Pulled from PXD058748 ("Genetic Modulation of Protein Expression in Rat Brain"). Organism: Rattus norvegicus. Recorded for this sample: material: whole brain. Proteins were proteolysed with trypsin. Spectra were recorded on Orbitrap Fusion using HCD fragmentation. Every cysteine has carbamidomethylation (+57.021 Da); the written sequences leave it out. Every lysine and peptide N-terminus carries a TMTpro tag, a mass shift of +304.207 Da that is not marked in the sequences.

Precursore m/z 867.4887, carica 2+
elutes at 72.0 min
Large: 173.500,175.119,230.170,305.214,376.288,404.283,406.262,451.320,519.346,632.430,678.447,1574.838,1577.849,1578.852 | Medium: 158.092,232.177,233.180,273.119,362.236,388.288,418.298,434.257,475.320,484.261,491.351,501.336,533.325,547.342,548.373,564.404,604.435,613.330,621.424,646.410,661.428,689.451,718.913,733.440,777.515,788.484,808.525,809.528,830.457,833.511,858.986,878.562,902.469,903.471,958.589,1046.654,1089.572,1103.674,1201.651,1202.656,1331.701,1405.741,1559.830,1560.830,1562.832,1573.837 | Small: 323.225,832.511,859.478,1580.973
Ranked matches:
#1 VELSVSGQNLLDR 99%
Elemental formula: C68[13C]7H129N19[15N]2O25
Calculated mass: 1732.9644 Da
Share of listed intensity explained: 27%
Backbone bonds with an ion: 6 of 12
Neutral mass: 1732.963 Da
Order not fixed by the main ion series: S6-D12
Annotated peaks: 175.119: y1, 404.283: b1, 305.214: cleaved tag, 376.288: a1, 533.325: b2, 733.440: b4, 1201.651: y11, 646.410: b3, 613.330: y5-NH3, 273.119: y2-NH3, 158.092: y1-NH3, 902.469: y8, 832.511: b5